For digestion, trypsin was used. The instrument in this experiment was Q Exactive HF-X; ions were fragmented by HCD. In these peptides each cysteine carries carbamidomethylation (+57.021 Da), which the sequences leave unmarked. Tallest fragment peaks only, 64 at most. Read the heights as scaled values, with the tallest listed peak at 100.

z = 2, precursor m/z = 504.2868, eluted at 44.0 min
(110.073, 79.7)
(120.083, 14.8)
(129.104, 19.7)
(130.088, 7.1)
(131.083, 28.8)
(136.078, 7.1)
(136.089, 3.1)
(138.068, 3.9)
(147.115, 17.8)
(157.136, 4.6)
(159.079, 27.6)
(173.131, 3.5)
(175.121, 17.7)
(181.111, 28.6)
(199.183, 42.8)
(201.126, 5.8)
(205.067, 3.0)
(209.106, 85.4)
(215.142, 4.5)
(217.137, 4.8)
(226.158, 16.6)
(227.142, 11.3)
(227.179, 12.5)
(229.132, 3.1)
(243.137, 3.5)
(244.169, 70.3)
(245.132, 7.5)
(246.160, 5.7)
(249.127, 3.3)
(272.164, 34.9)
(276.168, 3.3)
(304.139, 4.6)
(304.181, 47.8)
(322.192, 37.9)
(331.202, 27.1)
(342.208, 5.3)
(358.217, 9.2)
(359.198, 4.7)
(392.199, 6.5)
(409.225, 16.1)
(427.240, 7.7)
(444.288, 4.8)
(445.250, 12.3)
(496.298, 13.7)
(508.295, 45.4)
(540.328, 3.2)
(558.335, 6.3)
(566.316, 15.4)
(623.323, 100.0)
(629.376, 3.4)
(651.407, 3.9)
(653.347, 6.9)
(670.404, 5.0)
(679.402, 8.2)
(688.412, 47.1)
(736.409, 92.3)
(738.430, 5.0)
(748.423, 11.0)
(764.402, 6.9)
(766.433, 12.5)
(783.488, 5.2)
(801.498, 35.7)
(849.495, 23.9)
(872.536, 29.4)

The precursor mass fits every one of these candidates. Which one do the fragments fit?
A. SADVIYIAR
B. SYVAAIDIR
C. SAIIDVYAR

The answer is SAIIDVYAR, option C. The b and y ions that match come to 4 for A, 1 for B and 9 for C.

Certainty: near certain
Peak labels: 131.083 is a2 | 136.078 is immonium Y | 159.079 is b2 | 175.121 is y1 | 229.132 is y2-NH3 | 244.169 is a3 | 246.160 is y2 | 272.164 is b3 | 342.208 is int(IID) | 392.199 is y3-NH3 | 409.225 is y3 | 508.295 is y4 | 623.323 is y5 | 736.409 is y6 | 849.495 is y7